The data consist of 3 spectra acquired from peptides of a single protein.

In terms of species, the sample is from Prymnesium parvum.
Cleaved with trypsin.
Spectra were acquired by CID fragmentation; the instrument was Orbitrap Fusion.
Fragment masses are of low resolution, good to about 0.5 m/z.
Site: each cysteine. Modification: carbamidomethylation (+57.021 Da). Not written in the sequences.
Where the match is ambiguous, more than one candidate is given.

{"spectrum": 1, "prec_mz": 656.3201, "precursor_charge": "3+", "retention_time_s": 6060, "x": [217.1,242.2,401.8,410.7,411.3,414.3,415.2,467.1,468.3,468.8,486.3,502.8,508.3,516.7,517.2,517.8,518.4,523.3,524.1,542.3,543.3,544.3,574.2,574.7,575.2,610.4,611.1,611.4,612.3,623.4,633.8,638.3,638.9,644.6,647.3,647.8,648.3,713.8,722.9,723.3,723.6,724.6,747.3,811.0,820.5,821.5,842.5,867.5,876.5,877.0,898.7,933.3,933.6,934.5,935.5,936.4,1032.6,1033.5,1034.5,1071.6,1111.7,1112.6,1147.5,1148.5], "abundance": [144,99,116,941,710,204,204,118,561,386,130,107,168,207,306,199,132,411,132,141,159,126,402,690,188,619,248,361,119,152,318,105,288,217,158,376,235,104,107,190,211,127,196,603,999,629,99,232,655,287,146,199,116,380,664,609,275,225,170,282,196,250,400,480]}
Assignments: y5 (523.3); y6 +S (610.4); y8 +PL (820.5); y8^2+ (410.7); y9 +D (935.5); y9^2+ (468.3); y11^2+ +WV (611.1); b2 +DT (217.1); b6 (648.3); b7 +V (747.3); b8 +W (933.3); b9 +V (1032.6); b9^2+ (517.2); b10 +D (1147.5); b10^2+ (574.7); b13^2+ +PLS (722.9); b13-18^2+ (713.8); y5 13C (524.1); y8 13C (821.5); b9 13C (1033.5)
First choice: DTMGDKVWVDPLSGTAFK, 99%

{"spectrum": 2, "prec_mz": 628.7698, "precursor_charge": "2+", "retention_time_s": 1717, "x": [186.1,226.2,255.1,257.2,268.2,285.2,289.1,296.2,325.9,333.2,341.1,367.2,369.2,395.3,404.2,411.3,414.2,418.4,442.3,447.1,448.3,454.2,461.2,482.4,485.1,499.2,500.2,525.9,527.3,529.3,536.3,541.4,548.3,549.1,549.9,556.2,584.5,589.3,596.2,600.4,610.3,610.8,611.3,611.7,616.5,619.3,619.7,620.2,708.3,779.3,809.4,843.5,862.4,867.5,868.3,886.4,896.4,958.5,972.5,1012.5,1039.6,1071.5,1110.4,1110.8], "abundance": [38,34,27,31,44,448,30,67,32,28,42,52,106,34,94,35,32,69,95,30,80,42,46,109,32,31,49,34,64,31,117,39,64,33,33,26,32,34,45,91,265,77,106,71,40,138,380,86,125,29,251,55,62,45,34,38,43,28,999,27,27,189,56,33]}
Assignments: y3 +PCK (404.2); y4 +G (461.2); y5 +S (548.3); y6 +C (708.3); y7 +T (809.4); y8 +Y (972.5); y9 +V (1071.5); y9^2+ (536.3); b2 +NA (186.1); b3 +V (285.2); b4 +Y (448.3); b10 (1110.4); b3-17 (268.2); b7-17 (779.3); a3 (257.2); p-18^2+ (619.7)
First choice: NAVYTCSGPCK, 99%

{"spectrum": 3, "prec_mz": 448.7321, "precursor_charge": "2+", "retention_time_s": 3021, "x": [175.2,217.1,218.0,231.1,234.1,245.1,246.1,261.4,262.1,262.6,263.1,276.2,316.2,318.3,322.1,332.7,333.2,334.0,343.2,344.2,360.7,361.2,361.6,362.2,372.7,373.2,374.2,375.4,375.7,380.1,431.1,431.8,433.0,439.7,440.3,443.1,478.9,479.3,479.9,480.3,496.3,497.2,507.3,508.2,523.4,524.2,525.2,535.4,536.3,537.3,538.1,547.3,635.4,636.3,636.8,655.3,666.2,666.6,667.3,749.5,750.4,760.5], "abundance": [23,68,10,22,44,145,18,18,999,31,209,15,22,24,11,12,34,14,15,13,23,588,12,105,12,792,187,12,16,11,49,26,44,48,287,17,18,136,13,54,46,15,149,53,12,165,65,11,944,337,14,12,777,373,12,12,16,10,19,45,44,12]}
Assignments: y1 +R (175.2); y3 +PT (373.2); y4 +Y (536.3); y5 +V (635.4); y5^2+ (318.3); y6 +N (749.5); b2 +FN (262.1); b3 +V (361.2); b4 +Y (524.2); b2-17 (245.1); b4-17 (507.3); a2 (234.1); a3 (333.2); a4 (496.3); p-18^2+ (439.7); y3 13C (374.2); b4-17 13C (508.2); b4 13C (525.2); y4 13C (537.3); y5 13C (636.3)
First choice: FNVYPTR, 99%

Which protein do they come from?
Uncharacterized protein (AB1Y20_011128, A0AB34IKY5).

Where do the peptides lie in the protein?
FNVYPTR (208-214), NAVYTCSGPCK (341-351), DTMGDKVWVDPLSGTAFK (445-462).

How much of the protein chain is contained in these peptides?
Out of 628 residues, 36; that is 6%.